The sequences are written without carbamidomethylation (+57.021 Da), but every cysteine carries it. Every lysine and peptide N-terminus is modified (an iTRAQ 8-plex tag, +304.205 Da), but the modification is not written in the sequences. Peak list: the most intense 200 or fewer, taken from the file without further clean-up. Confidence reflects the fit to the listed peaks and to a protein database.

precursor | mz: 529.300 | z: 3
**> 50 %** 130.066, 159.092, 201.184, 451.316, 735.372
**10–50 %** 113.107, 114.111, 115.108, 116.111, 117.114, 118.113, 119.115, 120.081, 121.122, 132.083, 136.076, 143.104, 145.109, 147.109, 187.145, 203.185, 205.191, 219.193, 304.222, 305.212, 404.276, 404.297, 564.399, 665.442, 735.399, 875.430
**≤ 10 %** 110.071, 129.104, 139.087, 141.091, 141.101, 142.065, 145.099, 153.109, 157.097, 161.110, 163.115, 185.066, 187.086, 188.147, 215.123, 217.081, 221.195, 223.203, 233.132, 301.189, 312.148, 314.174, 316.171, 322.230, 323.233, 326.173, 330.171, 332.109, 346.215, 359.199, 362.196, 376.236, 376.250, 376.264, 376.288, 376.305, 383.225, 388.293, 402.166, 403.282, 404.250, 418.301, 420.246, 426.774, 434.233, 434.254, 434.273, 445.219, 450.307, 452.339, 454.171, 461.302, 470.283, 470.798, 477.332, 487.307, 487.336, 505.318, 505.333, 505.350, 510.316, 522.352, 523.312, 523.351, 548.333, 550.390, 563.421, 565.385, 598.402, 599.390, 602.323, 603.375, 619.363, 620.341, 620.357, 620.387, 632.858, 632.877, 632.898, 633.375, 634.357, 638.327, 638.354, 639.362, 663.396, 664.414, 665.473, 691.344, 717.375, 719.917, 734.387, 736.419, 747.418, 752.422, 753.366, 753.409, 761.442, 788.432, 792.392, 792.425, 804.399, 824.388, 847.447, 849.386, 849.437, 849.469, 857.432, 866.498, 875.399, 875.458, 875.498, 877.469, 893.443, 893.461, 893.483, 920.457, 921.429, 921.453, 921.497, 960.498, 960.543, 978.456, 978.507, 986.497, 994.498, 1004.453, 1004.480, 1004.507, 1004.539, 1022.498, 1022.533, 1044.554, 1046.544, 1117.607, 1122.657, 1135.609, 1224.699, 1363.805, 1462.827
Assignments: 113.107 reporter ion, 114.111 reporter ion, 115.108 reporter ion, 116.111 reporter ion, 117.114 reporter ion, 118.113 reporter ion, 119.115 reporter ion, 121.122 reporter ion, 159.092 imm. W, 305.212 whole tag, 332.109 int TDD, 376.288 a1, 404.276 b1, 451.316 y1, 477.332 a2, 487.307 b2-H2O, 505.333 b2, 564.399 y2, 620.357 b3, 665.442 y3, 717.375 b4-H2O, 735.372 b4, 893.461 a5, 921.453 b5, 994.498 a6, 1004.507 b6-H2O, 1022.498 b6
Candidates, best first: {"VTDDWTIK": 0.99}
Molecular formula: C58[13C]14H116N16[15N]2O21; Monoisotopic mass: 1584.8973 Da; Matched intensity: 48%; Cleavages seen: 7 of 7; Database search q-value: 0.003; Residues the ladder does not order: none

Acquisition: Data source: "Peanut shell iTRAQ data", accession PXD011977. Source species: Arachis hypogaea. Sample details: run type: fraction series; material: shell; extract: high-pH reversed-phase peptide fraction; itraq channels: mixed treatment conditions. Enzyme: trypsin. Instrument used: TripleTOF 5600.